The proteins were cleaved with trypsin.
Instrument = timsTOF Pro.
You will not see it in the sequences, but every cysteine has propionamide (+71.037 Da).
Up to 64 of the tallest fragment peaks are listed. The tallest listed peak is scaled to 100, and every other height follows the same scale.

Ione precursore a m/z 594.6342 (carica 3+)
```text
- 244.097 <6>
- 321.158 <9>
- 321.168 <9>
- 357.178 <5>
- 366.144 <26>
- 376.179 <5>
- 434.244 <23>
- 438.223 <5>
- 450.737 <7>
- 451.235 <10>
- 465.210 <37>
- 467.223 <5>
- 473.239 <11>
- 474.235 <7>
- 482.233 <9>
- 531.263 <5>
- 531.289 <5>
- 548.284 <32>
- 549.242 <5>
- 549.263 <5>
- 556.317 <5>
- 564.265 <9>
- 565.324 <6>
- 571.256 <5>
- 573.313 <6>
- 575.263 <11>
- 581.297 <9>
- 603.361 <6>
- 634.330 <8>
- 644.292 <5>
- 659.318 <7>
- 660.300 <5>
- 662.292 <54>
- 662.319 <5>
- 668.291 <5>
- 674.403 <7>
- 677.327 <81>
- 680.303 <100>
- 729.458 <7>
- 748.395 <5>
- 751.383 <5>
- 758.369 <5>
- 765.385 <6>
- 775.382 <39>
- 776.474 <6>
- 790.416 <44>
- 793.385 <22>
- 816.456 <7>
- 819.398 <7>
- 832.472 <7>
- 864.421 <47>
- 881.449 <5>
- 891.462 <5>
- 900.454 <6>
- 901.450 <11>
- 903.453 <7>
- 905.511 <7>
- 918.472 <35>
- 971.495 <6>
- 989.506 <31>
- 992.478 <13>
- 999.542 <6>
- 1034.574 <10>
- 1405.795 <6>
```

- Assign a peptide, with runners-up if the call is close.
  [+42.0106]-ADHVQSLAQLENLCK (0.99)

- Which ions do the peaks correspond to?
  680.303  b6
677.327  y5
662.292  b6-H2O
864.421  b8
790.416  y6
775.382  b7-H2O
465.210  b4
918.472  y7
548.284  y4
989.506  y8
366.144  b3
434.244  y3
793.385  b7
992.478  b9
901.450  y7-NH3
575.263  b5-H2O
451.235  y7-NH3++
321.158  y2
659.318  y5-H2O
450.737  y7-H2O++
765.385  a7
971.495  y8-H2O
900.454  y7-H2O
531.263  y4-NH3
660.300  y5-NH3
357.178  LEN internal

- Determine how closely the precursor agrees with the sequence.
  Since the calculated m/z is 594.6332, the error works out to +1.7 ppm.

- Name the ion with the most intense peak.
  That's b6 at m/z 680.303, in other words the first 6 residues (ADHVQS), charge 1+.

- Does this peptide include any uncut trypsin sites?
  The peptide contains none.